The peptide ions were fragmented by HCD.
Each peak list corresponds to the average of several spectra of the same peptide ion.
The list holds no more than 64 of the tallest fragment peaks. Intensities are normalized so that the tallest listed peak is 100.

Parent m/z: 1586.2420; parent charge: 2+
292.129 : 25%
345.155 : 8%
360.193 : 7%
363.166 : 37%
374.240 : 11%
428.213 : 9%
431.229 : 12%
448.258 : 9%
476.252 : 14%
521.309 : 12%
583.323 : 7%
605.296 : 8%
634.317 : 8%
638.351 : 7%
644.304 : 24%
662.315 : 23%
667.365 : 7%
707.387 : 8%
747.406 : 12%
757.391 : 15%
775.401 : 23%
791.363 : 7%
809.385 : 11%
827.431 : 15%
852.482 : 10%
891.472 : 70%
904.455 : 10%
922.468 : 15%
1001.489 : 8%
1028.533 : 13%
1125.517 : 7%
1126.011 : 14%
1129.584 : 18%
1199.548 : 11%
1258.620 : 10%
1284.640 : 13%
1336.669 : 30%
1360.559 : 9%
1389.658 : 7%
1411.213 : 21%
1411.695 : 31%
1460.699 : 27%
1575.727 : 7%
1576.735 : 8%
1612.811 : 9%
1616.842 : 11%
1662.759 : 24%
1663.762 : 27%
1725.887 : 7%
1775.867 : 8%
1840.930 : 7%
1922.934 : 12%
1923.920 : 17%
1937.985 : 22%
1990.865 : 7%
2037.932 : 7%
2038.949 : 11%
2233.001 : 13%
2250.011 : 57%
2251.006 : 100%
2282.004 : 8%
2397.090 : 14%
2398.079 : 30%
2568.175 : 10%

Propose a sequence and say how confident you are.
SGFAIEGLFPDDFISDAMETHPSWFIGGK (confidence 99%)

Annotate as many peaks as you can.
[(374.24, "y4"), (521.31, "y5"), (707.39, "y6"), (891.47, "y8"), (1028.53, "y9"), (1129.58, "y10"), (1258.62, "y11"), (1389.66, "y12"), (1460.70, "y13"), (1575.73, "y14"), (1662.76, "y15"), (1922.93, "y17"), (2037.93, "y18"), (2250.01, "y20"), (1125.52, "y20++"), (2397.09, "y21"), (292.13, "b3"), (363.17, "b4"), (476.25, "b5"), (605.30, "b6"), (662.32, "b7"), (775.40, "b8"), (922.47, "b9"), (2233.00, "y20-NH3"), (345.16, "b4-H2O"), (644.30, "b7-H2O"), (757.39, "b8-H2O"), (904.46, "b9-H2O"), (448.26, "a5"), (634.32, "a7"), (747.41, "a8"), (1126.01, "y20++ isotope"), (1576.74, "y14 isotope"), (1663.76, "y15 isotope"), (1923.92, "y17 isotope"), (2038.95, "y18 isotope"), (2251.01, "y20 isotope"), (2398.08, "y21 isotope")]

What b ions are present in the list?
b3, b4, b5, b6, b7, b8 and b9.

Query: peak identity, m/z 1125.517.
m/z 1125.517 = y20++; the last 20 residues (PDDFISDAMETHPSWFIGGK), charge 2+.

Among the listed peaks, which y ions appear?
y4, y5, y6, y8, y9, y10, y11, y12, y13, y14, y15, y17, y18, y20 and y21.